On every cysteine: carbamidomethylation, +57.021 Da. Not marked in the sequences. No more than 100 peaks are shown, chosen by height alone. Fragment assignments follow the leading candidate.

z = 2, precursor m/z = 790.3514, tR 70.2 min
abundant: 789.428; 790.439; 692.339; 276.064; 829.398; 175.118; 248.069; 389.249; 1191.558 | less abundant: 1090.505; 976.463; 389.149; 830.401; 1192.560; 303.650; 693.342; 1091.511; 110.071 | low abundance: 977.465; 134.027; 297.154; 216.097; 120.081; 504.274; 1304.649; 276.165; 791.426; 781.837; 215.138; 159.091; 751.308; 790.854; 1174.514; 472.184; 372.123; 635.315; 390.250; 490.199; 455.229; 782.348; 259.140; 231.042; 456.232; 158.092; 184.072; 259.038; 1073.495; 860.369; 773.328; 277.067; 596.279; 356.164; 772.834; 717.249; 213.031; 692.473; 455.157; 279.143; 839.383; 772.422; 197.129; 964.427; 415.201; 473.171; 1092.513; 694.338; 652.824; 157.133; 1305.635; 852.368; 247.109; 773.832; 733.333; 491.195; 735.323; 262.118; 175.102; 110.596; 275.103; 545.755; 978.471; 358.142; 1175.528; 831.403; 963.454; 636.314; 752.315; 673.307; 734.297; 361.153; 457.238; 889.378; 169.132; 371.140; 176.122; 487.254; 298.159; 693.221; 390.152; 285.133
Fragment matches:
175.118: y1 +R
276.165: y2 +T
389.249: y3 +L
504.274: y4 +D
635.315: y5 +M
692.339: y6 +G
829.398: y7 +H
415.201: y7++
976.463: y8 +F
1090.505: y9 +N
545.755: y9++
1191.558: y10 +T
596.279: y10++
1304.649: y11 +L
652.824: y11++
276.064: b2 +N(+0.98)C
389.149: b3 +L
490.199: b4 +T
751.308: b6 +NF
158.092: y1-NH3
259.140: y2-NH3
487.254: y4-NH3
1073.495: y9-NH3
1174.514: y10-NH3
259.038: b2-NH3
371.140: b3-H2O
372.123: b3-NH3
472.184: b4-H2O
473.171: b4-NH3
248.069: a2
361.153: a3
781.837: parent-NH3++
197.129: int(LT-H2O)
215.138: int(LT)
216.097: int(TN)
262.118: int(NF)
285.133: int(FH)
110.071: H immonium
120.081: F immonium
176.122: y1 isotope
277.067: b2 isotope
390.152: b3 isotope
390.250: y3 isotope
636.314: y5 isotope
693.342: y6 isotope
752.315: b6 isotope
830.401: y7 isotope
831.403: y7 2nd isotope
977.465: y8 isotope
978.471: y8 2nd isotope
1091.511: y9 isotope
1092.513: y9 2nd isotope
1192.560: y10 isotope
Candidates:
* N(+0.98)CLTNFHGMDLTR (0.99)
Theoretical neutral mass: 1578.6919 Da
Precursor mass error: -2.3 ppm
Bonds covered: 11 of 12
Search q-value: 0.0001
Protein: Small ribosomal subunit protein eS1 (RPS3A, P61247)
Location: 95-107
Organism: Homo sapiens
Neutral mass: 1578.688 Da

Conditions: Species in the dataset: Caenorhabditis elegans and Homo sapiens. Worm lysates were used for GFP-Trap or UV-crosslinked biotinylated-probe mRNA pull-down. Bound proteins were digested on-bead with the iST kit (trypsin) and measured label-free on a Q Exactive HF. The protease here was trypsin. Spectra were acquired by HCD fragmentation; the instrument was Q Exactive HF.